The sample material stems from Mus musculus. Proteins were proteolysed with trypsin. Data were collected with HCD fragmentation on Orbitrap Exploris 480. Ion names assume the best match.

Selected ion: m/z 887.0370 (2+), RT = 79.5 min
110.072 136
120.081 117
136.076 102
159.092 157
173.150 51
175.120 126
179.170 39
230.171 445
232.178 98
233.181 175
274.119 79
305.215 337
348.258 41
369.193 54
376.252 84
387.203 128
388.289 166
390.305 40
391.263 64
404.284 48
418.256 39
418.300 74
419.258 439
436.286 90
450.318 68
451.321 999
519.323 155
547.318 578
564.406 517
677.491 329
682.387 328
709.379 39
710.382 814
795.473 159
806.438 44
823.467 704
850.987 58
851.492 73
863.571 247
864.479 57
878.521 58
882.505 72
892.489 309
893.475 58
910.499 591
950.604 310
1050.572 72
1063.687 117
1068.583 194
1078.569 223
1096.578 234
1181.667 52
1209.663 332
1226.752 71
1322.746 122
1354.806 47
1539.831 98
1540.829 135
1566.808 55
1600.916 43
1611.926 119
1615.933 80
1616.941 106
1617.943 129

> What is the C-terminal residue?
That is lysine (K).

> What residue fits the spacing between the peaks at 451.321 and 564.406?
The observed gap, 113.085, agrees with the residue mass of leucine or isoleucine (L/I), 113.084.

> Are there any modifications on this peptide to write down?
Yes; a TMTpro tag on the N-terminus and a TMTpro tag on K9.

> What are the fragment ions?
136.076 (imm Y), 159.092 (imm W), 274.119 (internal SW), 305.215 (cleaved tag), 369.193 (internal LSW-18), 387.203 (internal LSW), 391.263 (a1), 419.258 (b1), 451.321 (y1), 519.323 (a2), 547.318 (b2), 564.406 (y2), 677.491 (y3), 682.387 (a3), 710.382 (b3), 795.473 (a4), 806.438 (b4-17), 823.467 (b4), 863.571 (y4), 878.521 (prec-17(2+)), 882.505 (a5), 892.489 (b5-18), 893.475 (b5-17), 910.499 (b5), 950.604 (y5), 1063.687 (y6), 1068.583 (a6), 1078.569 (b6-18), 1096.578 (b6), 1181.667 (a7), 1209.663 (b7), 1226.752 (y7), 1322.746 (b8), 1354.806 (y8)

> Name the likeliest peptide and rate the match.
[+304.2071]-NQYLSWLIK[+304.2071]
How sure: very high, 99%